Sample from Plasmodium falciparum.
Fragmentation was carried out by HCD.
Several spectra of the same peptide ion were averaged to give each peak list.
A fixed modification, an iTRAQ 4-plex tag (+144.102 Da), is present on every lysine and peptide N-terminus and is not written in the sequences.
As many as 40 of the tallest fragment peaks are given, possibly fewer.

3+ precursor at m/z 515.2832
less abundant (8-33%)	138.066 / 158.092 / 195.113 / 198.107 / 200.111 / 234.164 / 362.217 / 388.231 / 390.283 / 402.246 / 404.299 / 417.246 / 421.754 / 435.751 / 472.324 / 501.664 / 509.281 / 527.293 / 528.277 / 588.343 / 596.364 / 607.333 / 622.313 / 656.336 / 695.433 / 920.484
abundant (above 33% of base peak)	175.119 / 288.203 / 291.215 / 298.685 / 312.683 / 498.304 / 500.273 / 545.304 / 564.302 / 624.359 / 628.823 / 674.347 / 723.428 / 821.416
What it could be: {"RPPEVFEQEIR": 0.99}
Modified residues: only the fixed ones
Share of listed intensity explained: 73%
Ion assignments:
158.09 → y1-NH3
175.12 → y1
195.11 → int PP
288.20 → y2
312.68 → b4²⁺
362.22 → b5²⁺
417.25 → y3
435.75 → b6²⁺
500.27 → b7²⁺
509.28 → prec-H2O³⁺
527.29 → y4-H2O
528.28 → y4-NH3
545.30 → y4
564.30 → b8²⁺
596.36 → a4
607.33 → b4-NH3
622.31 → y10²⁺
624.36 → b4
628.82 → b9²⁺
656.34 → y5-H2O
674.35 → y5
695.43 → a5
723.43 → b5
821.42 → y6
920.48 → y7